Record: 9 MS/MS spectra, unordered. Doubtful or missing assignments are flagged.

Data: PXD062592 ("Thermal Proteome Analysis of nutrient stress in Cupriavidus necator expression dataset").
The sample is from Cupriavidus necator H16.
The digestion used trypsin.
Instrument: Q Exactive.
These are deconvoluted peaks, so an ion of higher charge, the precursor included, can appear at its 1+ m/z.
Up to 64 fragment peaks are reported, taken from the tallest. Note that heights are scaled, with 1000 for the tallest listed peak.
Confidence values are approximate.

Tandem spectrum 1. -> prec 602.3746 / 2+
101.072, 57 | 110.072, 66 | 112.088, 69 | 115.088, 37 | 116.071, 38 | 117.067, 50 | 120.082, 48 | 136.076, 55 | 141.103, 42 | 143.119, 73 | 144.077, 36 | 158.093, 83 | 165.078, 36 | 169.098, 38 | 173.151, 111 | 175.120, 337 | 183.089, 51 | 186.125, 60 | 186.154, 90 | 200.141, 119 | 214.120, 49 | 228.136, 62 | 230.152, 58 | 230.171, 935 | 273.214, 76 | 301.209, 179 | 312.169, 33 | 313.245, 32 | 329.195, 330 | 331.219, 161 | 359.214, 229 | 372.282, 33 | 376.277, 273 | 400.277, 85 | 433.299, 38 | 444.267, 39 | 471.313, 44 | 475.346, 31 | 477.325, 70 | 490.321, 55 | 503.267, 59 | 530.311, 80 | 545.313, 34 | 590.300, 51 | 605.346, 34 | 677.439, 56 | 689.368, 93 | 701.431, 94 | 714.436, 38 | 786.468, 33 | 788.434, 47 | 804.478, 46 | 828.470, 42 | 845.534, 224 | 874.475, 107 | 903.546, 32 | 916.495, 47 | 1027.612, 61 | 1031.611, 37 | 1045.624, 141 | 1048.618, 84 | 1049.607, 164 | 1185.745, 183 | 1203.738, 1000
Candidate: [TMT6plex]-EPASLTK[TMT6plex] (0.45)
Peaks accounted for: 376.277 (y1); 477.325 (y2); 677.439 (y4); 845.534 (y6); 359.214 (b1); 828.470 (b6); 331.219 (a1); 1203.738 (p); 230.171 (cleaved tag)

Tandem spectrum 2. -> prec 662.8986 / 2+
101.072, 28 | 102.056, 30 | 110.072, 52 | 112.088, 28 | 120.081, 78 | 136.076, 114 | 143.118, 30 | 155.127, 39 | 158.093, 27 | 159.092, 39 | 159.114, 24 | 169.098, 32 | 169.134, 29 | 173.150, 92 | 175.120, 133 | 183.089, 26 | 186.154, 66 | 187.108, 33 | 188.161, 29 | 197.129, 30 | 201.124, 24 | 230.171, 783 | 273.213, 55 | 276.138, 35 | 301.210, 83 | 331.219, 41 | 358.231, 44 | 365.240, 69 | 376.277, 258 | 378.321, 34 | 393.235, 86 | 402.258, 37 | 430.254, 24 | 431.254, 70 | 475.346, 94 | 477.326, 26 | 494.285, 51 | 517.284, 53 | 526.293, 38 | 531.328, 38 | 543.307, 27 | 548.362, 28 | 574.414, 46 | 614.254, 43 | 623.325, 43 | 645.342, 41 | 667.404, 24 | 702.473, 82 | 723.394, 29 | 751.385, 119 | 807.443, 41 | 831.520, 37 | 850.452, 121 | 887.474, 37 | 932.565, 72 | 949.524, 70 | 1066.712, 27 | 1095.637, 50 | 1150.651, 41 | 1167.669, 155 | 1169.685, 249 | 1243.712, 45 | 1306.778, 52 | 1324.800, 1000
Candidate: [TMT6plex]-YTEGAVVK[TMT6plex] (0.99)
Calculated monoisotopic mass: 1323.7804 Da; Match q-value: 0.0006; Cleavage: one end was not made by the enzyme; Residues the ladder does not order: G4-A5
Peaks accounted for: 376.277 (y1); 475.346 (y2); 574.414 (y3); 702.473 (y5); 831.520 (y6); 932.565 (y7); 393.235 (b1); 494.285 (b2); 623.325 (b3); 751.385 (b5); 850.452 (b6); 949.524 (b7); 365.240 (a1); 723.394 (a5); 1324.800 (p); 102.056 (immonium E); 136.076 (immonium Y); 230.171 (cleaved tag)

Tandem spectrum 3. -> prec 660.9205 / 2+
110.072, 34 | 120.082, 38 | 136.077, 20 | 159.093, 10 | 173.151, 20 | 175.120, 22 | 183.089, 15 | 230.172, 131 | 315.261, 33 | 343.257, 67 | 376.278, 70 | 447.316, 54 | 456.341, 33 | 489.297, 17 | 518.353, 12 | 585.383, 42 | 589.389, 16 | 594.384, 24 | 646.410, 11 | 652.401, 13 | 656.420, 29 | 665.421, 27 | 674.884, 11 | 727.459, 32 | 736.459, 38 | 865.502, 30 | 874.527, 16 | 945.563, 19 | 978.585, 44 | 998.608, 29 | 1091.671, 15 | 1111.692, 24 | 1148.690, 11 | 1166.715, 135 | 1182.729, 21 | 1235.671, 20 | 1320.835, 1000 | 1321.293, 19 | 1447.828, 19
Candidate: [TMT6plex]-LLEAAFAK[TMT6plex] (0.99)
Calculated monoisotopic mass: 1319.8219 Da; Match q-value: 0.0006; Protein: 2-oxoglutarate dehydrogenase E1 component (odhA, Q59106); Cleavage: one end was not made by the enzyme; Residues the ladder does not order: none
Peaks accounted for: 376.278 (y1); 447.316 (y2); 594.384 (y3); 665.421 (y4); 736.459 (y5); 865.502 (y6); 978.585 (y7); 343.257 (b1); 456.341 (b2); 585.383 (b3); 656.420 (b4); 727.459 (b5); 874.527 (b6); 945.563 (b7); 315.261 (a1); 1320.835 (p); 120.082 (immonium F); 230.172 (cleaved tag)

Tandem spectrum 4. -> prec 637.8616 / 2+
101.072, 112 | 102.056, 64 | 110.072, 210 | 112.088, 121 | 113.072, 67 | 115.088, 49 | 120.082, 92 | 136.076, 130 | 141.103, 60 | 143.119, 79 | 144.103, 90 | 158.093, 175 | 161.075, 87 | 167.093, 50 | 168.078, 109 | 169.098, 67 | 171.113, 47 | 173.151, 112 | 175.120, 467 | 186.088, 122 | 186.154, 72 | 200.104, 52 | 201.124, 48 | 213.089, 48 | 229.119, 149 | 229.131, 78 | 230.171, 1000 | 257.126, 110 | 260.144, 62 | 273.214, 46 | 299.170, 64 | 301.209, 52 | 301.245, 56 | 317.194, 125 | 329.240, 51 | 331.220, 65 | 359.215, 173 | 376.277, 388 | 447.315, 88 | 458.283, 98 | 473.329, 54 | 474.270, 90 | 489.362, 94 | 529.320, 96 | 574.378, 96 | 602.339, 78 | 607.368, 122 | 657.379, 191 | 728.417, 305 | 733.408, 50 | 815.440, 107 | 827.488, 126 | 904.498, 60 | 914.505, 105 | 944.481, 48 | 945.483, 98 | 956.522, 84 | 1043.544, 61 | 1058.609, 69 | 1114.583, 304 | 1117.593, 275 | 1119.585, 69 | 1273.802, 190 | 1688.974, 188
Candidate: [TMT6plex]-EVAQAVEAAR selected as M+2 (0.99)
Calculated monoisotopic mass: 1271.7037 Da; Protein: Fumarate hydratase (PHG177, Q7WXF7); Residues the ladder does not order: none
Peaks accounted for: 175.120 (y1); 317.194 (y3); 815.440 (y8); 914.505 (y9); 359.215 (b1); 458.283 (b2); 529.320 (b3); 657.379 (b4); 728.417 (b5); 827.488 (b6); 956.522 (b7); 158.093 (y1-NH3); 229.131 (y2-NH3); 331.220 (a1); 101.072 (immonium Q); 102.056 (immonium E); 112.088 (immonium R-NH3); 230.171 (cleaved tag)

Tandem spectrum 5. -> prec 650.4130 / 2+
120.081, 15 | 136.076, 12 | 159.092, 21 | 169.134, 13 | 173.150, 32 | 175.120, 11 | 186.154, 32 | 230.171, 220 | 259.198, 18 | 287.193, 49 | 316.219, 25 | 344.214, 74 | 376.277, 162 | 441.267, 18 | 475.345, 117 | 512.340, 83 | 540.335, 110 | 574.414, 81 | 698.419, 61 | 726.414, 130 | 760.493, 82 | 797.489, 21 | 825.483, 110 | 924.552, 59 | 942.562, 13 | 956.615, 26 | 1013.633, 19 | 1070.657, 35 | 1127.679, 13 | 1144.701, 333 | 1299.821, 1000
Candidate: [TMT6plex]-GGPVWVVK[TMT6plex] (0.99)
Calculated monoisotopic mass: 1298.8116 Da; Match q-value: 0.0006; Protein: Succinate--CoA ligase [ADP-forming] subunit beta (sucC, Q0KE75); Cleavage: one end was not made by the enzyme; Residues the ladder does not order: none
Peaks accounted for: 376.277 (y1); 475.345 (y2); 574.414 (y3); 760.493 (y4); 956.615 (y6); 1013.633 (y7); 287.193 (b1); 344.214 (b2); 441.267 (b3); 540.335 (b4); 726.414 (b5); 825.483 (b6); 924.552 (b7); 259.198 (a1); 316.219 (a2); 512.340 (a4); 698.419 (a5); 797.489 (a6); 1299.821 (p); 159.092 (immonium W); 230.171 (cleaved tag)

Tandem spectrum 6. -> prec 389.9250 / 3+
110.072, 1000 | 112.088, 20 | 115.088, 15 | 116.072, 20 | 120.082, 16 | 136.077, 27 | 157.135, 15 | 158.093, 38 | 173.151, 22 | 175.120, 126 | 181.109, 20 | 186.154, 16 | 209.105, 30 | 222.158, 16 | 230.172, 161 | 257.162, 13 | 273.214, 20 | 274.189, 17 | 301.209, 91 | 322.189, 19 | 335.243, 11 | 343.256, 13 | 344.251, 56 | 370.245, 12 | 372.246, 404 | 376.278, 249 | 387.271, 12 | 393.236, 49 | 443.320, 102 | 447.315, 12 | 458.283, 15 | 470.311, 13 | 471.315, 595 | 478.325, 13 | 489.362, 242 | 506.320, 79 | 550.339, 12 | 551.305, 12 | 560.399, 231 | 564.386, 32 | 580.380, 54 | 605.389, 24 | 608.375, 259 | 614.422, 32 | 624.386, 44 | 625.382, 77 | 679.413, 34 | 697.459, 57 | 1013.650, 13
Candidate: [TMT6plex]-AAVHALK[TMT6plex] (0.99)
Calculated monoisotopic mass: 1166.7541 Da; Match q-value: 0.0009; Protein: Dihydrolipoyllysine-residue succinyltransferase component of 2-oxoglutarate dehydrogenase complex (sucB, P52993); Residues the ladder does not order: none
Peaks accounted for: 376.278 (y1); 489.362 (y2); 560.399 (y3); 697.459 (y4); 301.209 (b1); 372.246 (b2); 471.315 (b3); 608.375 (b4); 679.413 (b5); 273.214 (a1); 344.251 (a2); 443.320 (a3); 580.380 (a4); 181.109 (internal HA-CO); 209.105 (internal HA); 322.189 (internal HAL); 110.072 (immonium H); 230.172 (cleaved tag)

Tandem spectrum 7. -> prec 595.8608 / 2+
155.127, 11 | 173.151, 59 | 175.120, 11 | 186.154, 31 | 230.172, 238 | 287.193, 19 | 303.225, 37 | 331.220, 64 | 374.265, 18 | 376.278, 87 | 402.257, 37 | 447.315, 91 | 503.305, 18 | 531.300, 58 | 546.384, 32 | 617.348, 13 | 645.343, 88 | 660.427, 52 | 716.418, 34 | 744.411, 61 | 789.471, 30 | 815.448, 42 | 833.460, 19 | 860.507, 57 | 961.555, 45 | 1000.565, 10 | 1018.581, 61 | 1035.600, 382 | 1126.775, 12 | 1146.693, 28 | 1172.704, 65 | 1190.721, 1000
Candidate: [TMT6plex]-TAENVAK[TMT6plex] (0.99)
Calculated monoisotopic mass: 1189.7072 Da; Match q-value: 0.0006; Cleavage: one end was not made by the enzyme; Residues the ladder does not order: none
Peaks accounted for: 376.278 (y1); 447.315 (y2); 546.384 (y3); 660.427 (y4); 789.471 (y5); 860.507 (y6); 331.220 (b1); 402.257 (b2); 531.300 (b3); 645.343 (b4); 744.411 (b5); 815.448 (b6); 303.225 (a1); 374.265 (a2); 503.305 (a3); 617.348 (a4); 716.418 (a5); 1190.721 (p); 230.172 (cleaved tag)

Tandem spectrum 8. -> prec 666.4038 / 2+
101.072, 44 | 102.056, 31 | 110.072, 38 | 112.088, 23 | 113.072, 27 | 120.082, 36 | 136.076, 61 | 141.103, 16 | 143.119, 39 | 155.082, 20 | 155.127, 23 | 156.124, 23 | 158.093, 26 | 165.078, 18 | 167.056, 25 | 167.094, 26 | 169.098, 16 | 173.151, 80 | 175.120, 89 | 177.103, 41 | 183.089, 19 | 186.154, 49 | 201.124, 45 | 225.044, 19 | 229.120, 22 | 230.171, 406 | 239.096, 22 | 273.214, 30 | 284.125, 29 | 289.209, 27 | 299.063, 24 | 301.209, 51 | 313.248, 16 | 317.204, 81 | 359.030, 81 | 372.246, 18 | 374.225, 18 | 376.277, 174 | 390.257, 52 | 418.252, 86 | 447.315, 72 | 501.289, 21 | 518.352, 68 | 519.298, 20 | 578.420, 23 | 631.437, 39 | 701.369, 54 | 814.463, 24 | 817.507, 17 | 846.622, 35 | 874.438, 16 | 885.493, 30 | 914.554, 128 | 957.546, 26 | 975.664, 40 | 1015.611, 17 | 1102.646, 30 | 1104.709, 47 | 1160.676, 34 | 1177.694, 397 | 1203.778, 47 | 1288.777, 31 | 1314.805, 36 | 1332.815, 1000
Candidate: [TMT6plex]-STPGEIAAK[TMT6plex] (0.99)
Calculated monoisotopic mass: 1330.7862 Da; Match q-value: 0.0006; Protein: Small ribosomal subunit protein uS5 (rpsE, Q0K636); Cleavage: one end was not made by the enzyme; Residues the ladder does not order: G4-E5
Peaks accounted for: 376.277 (y1); 447.315 (y2); 518.352 (y3); 631.437 (y4); 817.507 (y6); 914.554 (y7); 1015.611 (y8); 317.204 (b1); 418.252 (b2); 701.369 (b5); 885.493 (b7); 289.209 (a1); 390.257 (a2); 284.125 (internal PGE); 102.056 (immonium E); 230.171 (cleaved tag)

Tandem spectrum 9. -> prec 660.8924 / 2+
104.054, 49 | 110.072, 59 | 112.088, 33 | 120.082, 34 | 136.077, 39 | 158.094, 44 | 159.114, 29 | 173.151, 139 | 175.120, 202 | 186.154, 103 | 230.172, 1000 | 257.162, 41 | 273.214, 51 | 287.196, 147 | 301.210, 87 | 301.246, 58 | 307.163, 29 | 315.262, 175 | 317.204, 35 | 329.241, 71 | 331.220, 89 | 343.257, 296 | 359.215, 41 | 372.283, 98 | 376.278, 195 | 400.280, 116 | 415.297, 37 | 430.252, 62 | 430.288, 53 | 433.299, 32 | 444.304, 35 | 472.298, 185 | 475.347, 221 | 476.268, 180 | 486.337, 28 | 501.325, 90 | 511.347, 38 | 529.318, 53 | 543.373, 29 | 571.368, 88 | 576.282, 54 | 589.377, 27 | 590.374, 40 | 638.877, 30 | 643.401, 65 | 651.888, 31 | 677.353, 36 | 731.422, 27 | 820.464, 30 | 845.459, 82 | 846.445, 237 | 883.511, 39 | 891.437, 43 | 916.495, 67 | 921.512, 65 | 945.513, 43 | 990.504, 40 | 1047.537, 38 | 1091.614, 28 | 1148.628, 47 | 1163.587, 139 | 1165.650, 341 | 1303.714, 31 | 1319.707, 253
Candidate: [TMT6plex]-GITTEDVK[TMT6plex] (0.99)
Calculated monoisotopic mass: 1319.7702 Da; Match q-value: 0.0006; Protein: Efflux pump membrane transporter (acrB6, Q0K6E6); Cleavage: one end was not made by the enzyme; Residues the ladder does not order: T4-E5
Peaks accounted for: 376.278 (y1); 475.347 (y2); 590.374 (y3); 820.464 (y5); 921.512 (y6); 287.196 (b1); 400.280 (b2); 501.325 (b3); 731.422 (b5); 846.445 (b6); 945.513 (b7); 372.283 (a2); 651.888 (p-H2O²⁺); 230.172 (cleaved tag)